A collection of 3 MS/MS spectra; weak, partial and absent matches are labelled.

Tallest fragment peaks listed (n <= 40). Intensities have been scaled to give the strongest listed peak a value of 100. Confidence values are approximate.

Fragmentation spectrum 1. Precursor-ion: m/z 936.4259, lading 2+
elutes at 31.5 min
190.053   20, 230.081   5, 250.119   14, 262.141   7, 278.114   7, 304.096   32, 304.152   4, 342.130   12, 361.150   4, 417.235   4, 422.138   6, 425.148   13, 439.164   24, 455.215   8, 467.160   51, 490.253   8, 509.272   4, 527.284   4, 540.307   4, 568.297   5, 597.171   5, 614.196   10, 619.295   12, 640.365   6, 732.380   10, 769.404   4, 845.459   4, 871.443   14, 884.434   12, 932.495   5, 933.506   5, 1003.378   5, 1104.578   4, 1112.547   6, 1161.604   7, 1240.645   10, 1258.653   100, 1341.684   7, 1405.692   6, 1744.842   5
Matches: {"[Acetyl]-M[Oxidation]NYM[Oxidation]PGTASLIEDIDK": 0.99}
Chemical formula: C79H126N18O30S2
Residues whose order the peaks leave open: T7-A8, D13-I14, D15-K16
Peaks accounted for:
190.053,b1+
250.119,int(NY-CO)
262.141,y2+
278.114,int(NY)
304.096,b2+
425.148,int(NYM[Oxidation])
439.164,a3+
467.160,b3+
490.253,y4+
527.284,int(PGTASL)
597.171,b4-NH3+
614.196,b4+
619.295,y5+
732.380,y6+
845.459,y7+
932.495,y8+
933.506,y8+ isotope
1104.578,y10+
1161.604,y11+
1240.645,y12-H2O+
1258.653,y12+
1341.684,y13-CH4SO+
1405.692,y13+

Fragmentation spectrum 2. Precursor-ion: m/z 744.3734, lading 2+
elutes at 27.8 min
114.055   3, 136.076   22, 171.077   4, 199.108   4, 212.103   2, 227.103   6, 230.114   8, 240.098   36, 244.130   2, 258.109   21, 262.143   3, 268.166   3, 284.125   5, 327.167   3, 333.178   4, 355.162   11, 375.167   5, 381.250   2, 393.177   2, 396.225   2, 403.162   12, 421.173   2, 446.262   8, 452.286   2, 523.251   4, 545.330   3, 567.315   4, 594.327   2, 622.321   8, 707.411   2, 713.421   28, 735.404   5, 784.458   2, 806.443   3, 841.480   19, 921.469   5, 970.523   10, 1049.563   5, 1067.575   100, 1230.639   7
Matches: {"[Acetyl]-AGSYPEGAPAVLADK": 0.99}
Chemical formula: C66H102N16O23
Residues whose order the peaks leave open: P9-A10, D14-K15
Peaks accounted for:
114.055,b1+
136.076,imm(Y)
171.077,b2+
199.108,int(PE-CO)
227.103,int(PE)
230.114,a3+
240.098,b3-H2O+
244.130,y2-H2O+
258.109,b3+
262.143,y2+
268.166,int(PAV)
284.125,int(PEG)
333.178,y3+
355.162,int(PEGA)
381.250,int(PAVL)
393.177,a4+
403.162,b4-H2O+
421.173,b4+
446.262,y4+
452.286,int(PAVLA)
523.251,int(PEGAPA)
545.330,y5+
567.315,int(PAVLAD)
713.421,y7+
784.458,y8+
841.480,y9+
970.523,y10+
1049.563,y11-H2O+
1067.575,y11+
1230.639,y12+

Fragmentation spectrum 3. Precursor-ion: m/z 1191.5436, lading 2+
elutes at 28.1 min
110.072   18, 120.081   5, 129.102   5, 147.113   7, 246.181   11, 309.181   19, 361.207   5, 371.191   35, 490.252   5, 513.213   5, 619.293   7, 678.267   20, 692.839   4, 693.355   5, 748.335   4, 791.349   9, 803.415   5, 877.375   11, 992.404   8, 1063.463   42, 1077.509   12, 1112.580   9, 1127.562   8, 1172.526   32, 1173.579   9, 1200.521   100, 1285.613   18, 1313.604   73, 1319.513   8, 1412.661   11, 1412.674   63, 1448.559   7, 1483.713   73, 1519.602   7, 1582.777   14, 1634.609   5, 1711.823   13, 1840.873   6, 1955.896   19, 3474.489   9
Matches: unidentified

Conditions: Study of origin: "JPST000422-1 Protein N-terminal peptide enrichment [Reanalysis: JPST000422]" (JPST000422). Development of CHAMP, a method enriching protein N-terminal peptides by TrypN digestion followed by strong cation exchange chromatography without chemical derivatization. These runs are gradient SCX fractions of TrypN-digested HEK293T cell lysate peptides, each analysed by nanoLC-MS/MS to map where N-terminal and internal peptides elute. Sample details: run type: fraction series; organism: Homo sapiens; strain: HEK293T; material: cells; extract: TrypN digest, SCX salt gradient fractionation; fraction: SCX fraction 4. Cleaved with trypsin. Acquisition was done on Orbitrap Fusion Lumos.